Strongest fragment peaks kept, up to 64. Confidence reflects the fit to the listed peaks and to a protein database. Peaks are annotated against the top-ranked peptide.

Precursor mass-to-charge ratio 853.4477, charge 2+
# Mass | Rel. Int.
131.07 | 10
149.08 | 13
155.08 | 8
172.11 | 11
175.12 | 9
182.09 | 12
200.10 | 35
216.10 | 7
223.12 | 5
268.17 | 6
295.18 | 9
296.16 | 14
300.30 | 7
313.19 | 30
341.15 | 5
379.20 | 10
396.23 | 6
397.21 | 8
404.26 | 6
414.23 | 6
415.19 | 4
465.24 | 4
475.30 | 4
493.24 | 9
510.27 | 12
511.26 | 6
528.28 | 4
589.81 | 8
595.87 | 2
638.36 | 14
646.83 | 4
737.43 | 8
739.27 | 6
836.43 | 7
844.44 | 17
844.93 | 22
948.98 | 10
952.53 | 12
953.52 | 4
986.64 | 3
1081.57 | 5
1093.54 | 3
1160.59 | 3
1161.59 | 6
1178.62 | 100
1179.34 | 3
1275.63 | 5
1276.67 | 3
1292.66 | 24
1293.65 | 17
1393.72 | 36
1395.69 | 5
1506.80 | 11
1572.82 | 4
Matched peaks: [(175.12, "y1 +R"), (404.26, "y3 +TK"), (475.30, "y4 +A"), (638.36, "y5 +Y"), (737.43, "y6 +V"), (952.53, "y8 +NT"), (1081.57, "y9 +E"), (1178.62, "y10 +P"), (589.81, "y10^2"), (1292.66, "y11 +N"), (646.83, "y11^2"), (1393.72, "y12 +T"), (1506.80, "y13 +I"), (200.10, "b2 +QA"), (313.19, "b3 +I"), (414.23, "b4 +T"), (528.28, "b5 +N"), (1161.59, "y10-NH3"), (1275.63, "y11-NH3"), (182.09, "b2-H2O"), (295.18, "b3-H2O"), (296.16, "b3-NH3"), (396.23, "b4-H2O"), (397.21, "b4-NH3"), (510.27, "b5-H2O"), (172.11, "a2"), (844.44, "precursor-H2O^2"), (844.93, "precursor-NH3^2"), (216.10, "TN internal"), (341.15, "NPE internal")]
Likeliest peptide: QAITNPENTVYATKR
ID confidence: 99%
Error: +0.8 ppm | Matched intensity: 75% | Backbone bonds with an ion: 11 of 14 | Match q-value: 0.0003 | From protein: Heat shock protein 70 (PF3D7_1134000, Q8II24) | Location: 96-110 | Organism: Plasmodium falciparum | Observed mass: 1704.881 Da | Order not fixed by the main ion series: Q1-A2, N8-T9, T13-K14

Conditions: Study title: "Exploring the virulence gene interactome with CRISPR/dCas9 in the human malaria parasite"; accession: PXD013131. The sample was sourced from Plasmodium falciparum 3D7. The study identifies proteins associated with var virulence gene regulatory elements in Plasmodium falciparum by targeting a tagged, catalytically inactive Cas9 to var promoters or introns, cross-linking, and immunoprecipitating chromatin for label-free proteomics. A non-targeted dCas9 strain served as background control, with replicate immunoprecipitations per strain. Sample conditions: strain: 3D7. Digest: trypsin. Acquired on Q Exactive HF-X with HCD.